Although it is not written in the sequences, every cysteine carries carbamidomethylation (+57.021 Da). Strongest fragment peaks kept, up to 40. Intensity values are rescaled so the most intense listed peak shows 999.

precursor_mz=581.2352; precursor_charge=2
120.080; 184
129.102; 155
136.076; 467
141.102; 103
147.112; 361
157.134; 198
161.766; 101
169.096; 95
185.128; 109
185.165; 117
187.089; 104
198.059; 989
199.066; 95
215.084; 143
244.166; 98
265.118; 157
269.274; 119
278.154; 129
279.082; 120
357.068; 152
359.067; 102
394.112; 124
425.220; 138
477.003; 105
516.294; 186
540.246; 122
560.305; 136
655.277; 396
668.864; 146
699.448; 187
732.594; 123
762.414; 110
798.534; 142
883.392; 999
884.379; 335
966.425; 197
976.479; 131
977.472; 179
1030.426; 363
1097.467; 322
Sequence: MM[+15.9949]DIDDFMK
Certainty: favoured, 80%
Alternative assignments: M[+15.9949]MDIDDFMK (outside chance, 15%)
Too few site-determining ions to place the modification firmly.
Precursor neutral mass: 1160.456 Da
Matched peaks (best match):
120.080; 184 "imm(F)"
129.102; 155 "y1-18"
136.076; 467 "none"
141.102; 103 "none"
147.112; 361 "y1"
157.134; 198 "none"
161.766; 101 "none"
169.096; 95 "none"
185.128; 109 "none"
185.165; 117 "none"
187.089; 104 "none"
198.059; 989 "none"
199.066; 95 "none"
215.084; 143 "b2-64"
244.166; 98 "none"
265.118; 157 "none"
269.274; 119 "none"
278.154; 129 "y2"
279.082; 120 "b2"
357.068; 152 "none"
359.067; 102 "none"
394.112; 124 "b3"
425.220; 138 "y3"
477.003; 105 "none"
516.294; 186 "none"
540.246; 122 "y4"
560.305; 136 "none"
655.277; 396 "y5"
668.864; 146 "none"
699.448; 187 "none"
732.594; 123 "none"
762.414; 110 "none"
798.534; 142 "none"
883.392; 999 "y7"
884.379; 335 "none"
966.425; 197 "y8-64"
976.479; 131 "none"
977.472; 179 "none"
1030.426; 363 "y8"
1097.467; 322 "none"

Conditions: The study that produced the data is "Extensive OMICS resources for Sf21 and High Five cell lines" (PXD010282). Species listed for the study: Spodoptera frugiperda and Trichoplusia ni. Peptides were produced with trypsin as the protease. Charge deconvolution was applied to those fragments whose charge was readable.